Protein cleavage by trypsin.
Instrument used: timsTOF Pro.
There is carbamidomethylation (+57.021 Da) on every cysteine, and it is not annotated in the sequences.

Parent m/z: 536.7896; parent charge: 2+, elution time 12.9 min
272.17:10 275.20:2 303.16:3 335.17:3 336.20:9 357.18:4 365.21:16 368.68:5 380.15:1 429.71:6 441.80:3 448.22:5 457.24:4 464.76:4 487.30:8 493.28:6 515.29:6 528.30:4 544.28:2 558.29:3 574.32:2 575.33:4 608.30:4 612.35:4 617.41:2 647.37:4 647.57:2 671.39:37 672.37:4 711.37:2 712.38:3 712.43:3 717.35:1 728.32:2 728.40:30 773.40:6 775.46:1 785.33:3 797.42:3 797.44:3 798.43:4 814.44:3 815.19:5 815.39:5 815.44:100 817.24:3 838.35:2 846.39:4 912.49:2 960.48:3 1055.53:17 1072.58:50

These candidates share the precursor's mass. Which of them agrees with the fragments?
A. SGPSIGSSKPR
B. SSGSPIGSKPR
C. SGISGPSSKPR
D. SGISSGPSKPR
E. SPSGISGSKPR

Best fit: C

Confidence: confident
Peak annotations: 272.17 is y2, 336.20 is y6 2+, 464.76 is y9 2+, 487.30 is y4, 493.28 is y10 2+, 574.32 is y5, 671.39 is y6, 711.37 is y7-NH3, 728.40 is y7, 797.42 is y8-H2O, 815.44 is y8, 1072.58 is precursor